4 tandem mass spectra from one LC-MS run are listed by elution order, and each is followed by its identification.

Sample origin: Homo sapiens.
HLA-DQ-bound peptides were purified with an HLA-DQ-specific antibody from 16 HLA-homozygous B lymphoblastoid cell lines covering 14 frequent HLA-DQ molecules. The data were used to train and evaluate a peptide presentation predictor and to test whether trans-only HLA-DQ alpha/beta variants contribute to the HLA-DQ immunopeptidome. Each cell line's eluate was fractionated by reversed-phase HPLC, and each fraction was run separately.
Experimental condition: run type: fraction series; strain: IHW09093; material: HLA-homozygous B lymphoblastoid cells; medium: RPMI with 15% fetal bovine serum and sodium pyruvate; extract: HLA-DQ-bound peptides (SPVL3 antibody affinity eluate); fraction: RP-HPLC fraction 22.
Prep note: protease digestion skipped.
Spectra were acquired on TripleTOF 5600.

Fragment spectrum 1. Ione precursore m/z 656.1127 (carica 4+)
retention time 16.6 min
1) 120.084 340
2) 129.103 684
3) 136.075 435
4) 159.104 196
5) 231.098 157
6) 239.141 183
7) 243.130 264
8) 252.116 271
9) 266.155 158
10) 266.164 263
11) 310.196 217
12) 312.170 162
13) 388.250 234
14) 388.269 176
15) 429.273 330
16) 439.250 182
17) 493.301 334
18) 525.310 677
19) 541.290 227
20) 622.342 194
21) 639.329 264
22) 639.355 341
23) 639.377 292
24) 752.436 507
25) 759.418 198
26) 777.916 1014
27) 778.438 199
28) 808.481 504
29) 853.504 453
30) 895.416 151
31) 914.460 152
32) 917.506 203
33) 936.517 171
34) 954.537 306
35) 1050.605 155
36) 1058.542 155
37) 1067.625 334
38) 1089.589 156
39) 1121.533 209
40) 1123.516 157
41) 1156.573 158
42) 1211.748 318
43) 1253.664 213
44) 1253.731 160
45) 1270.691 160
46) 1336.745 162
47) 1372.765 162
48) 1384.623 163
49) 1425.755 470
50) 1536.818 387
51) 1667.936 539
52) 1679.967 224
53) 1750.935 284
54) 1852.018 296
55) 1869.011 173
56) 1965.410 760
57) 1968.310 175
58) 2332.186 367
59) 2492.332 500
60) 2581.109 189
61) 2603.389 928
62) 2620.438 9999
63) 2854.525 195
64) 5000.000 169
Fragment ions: y2-NH3 at 243.130 | b3-H2O at 310.196 | y3 at 388.250 | int ITTL at 429.273 | y4 at 525.310 | y5-NH3 at 622.342 | y5 at 639.355 | y6 at 752.436 | b14^2+ at 777.916 | y7 at 853.504 | y8-H2O at 936.517 | y8 at 954.537 | y9-NH3 at 1050.605 | y9 at 1067.625 | y11 at 1253.664 | b13 at 1425.755 | b14-H2O at 1536.818 | b15 at 1667.936 | b16-H2O at 1750.935 | b17-H2O at 1852.018
Plausible peptides:
- KAQGQKKVEELEGEITTLNHKLQ | highly likely
Mods: none
Formula: C113H193N33O38
Error: +1.2 ppm
Explained intensity: 26%
Protein: Bone marrow stromal antigen 2 (BST2, Q10589)
Neutral mass: 2620.422 Da
Order not shown by the fragments: K1-E12, K21-Q23

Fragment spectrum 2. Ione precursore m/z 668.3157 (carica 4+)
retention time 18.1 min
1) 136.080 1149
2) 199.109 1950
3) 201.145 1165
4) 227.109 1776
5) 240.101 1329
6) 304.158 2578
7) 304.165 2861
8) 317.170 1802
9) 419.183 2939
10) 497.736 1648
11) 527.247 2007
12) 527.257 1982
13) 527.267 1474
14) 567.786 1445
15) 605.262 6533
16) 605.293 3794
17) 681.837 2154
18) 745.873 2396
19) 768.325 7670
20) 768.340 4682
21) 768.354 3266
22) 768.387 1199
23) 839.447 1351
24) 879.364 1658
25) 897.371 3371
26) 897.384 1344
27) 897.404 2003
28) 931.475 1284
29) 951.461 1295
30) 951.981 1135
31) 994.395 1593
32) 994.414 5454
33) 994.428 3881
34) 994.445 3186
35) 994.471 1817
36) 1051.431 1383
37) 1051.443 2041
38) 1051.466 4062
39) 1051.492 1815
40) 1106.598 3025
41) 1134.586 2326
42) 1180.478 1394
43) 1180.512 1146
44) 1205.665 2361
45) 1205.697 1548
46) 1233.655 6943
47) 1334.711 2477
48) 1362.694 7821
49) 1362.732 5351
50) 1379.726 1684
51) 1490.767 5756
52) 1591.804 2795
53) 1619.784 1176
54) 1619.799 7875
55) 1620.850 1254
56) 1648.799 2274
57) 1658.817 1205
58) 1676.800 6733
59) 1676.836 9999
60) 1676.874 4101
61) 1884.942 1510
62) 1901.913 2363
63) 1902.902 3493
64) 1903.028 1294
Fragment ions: y2 at 304.165 | y3 at 419.183 | y7^2+ at 497.736 | b5 at 527.257 | b10^2+ at 567.786 | y4 at 605.262 | b12^2+ at 681.837 | b13^2+ at 745.873 | y5 at 768.325 | y6-H2O at 879.364 | y6 at 897.371 | b9-NH3 at 931.475 | b17^2+ at 951.981 | y7 at 994.428 | y8 at 1051.443 | b10 at 1134.586 | y9 at 1180.478 | a11 at 1205.665 | b11 at 1233.655 | b12 at 1362.694 | b13 at 1490.767 | a14 at 1591.804 | b14 at 1619.799 | a15 at 1648.799 | b15-H2O at 1658.817 | b15 at 1676.800 | b17-H2O at 1884.942 | b17 at 1902.902
Plausible peptides:
- SPRGEPRAPWVEQEGPEYWDRE | almost certain
Mods: none
Formula: C118H168N34O38
Error: +2.9 ppm
Explained intensity: 52%
Protein: HLA class I histocompatibility antigen, C alpha chain (HLA-C, P10321)
Neutral mass: 2669.234 Da
Order not shown by the fragments: S1-E5, P6-W10, R21-E22

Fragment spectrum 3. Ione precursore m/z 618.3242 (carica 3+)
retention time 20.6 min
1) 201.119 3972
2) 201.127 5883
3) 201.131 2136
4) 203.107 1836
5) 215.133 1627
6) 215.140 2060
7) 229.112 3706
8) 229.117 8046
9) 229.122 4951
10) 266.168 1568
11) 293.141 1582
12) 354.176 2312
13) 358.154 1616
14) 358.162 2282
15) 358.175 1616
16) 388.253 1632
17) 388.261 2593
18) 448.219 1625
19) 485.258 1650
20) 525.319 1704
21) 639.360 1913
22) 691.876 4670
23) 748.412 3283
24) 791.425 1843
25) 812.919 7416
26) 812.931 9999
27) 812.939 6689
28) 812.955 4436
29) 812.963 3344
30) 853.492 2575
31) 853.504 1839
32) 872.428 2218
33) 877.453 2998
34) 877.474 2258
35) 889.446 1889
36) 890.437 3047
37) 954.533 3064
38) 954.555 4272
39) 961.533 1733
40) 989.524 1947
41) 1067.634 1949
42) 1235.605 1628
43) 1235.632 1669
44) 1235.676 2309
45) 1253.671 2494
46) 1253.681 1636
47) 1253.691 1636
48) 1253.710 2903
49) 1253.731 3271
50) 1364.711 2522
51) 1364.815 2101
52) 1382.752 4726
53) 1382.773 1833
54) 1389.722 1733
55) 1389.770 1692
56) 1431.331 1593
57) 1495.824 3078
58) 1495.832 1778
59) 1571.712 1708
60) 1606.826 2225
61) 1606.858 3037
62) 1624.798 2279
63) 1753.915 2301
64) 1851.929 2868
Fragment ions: a2 at 201.127 | b2 at 229.117 | b3 at 358.162 | y3 at 388.253 | y4 at 525.319 | y5 at 639.360 | y12^2+ at 691.876 | y13^2+ at 748.412 | y14^2+ at 812.931 | y7 at 853.492 | y15^2+ at 877.453 | y8 at 954.533 | y9 at 1067.634 | y11-H2O at 1235.676 | y11 at 1253.681 | y12-H2O at 1364.711 | y12 at 1382.752 | y13 at 1495.824 | y14-H2O at 1606.858 | y14 at 1624.798 | y15 at 1753.915
Plausible peptides:
- VEELEGEITTLNHKLQ | almost certain
Mods: none
Formula: C80H133N21O29
Error: -3.8 ppm
Explained intensity: 40%
Protein: Bone marrow stromal antigen 2 (BST2, Q10589)
Neutral mass: 1851.951 Da
Order not shown by the fragments: G6-E7, T10-L11, K14-Q16

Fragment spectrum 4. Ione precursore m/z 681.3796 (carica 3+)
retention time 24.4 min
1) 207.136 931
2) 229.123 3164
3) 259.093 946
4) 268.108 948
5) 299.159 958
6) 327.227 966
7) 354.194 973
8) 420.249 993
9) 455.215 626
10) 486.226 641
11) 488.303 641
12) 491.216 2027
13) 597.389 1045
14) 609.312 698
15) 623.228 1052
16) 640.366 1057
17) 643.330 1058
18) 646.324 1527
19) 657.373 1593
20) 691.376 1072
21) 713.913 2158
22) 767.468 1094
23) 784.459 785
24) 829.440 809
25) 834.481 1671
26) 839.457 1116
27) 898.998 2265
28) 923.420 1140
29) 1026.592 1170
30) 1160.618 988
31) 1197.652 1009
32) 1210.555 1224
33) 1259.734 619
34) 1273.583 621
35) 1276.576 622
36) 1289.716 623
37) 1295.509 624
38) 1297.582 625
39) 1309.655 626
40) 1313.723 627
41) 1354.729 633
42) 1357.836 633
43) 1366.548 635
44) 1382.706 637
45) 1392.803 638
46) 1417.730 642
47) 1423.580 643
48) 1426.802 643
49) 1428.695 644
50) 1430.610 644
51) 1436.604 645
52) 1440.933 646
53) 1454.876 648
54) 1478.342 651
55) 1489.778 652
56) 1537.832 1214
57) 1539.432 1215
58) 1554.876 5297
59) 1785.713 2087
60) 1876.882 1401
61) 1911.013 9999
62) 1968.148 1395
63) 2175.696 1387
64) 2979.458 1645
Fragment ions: y2-NH3 at 229.123 | b3 at 327.227 | b12^2+ at 657.373 | b13^2+ at 713.913 | b7-NH3 at 767.468 | b7 at 784.459 | b15^2+ at 834.481 | b16^2+ at 898.998 | b12 at 1313.723 | b13 at 1426.802 | b14-NH3 at 1537.832 | b14 at 1554.876 | b17 at 1911.013 | y17-NH3 at 1968.148
Plausible peptides:
- GRLDKLTVTSQNLQLENL | highly likely
Mods: none
Formula: C87H152N26O30
Error: +0.1 ppm
Explained intensity: 42%
Protein: HLA class II histocompatibility antigen gamma chain (CD74, P04233)
Neutral mass: 2041.117 Da
Order not shown by the fragments: G1-L3, D4-T7, V8-N12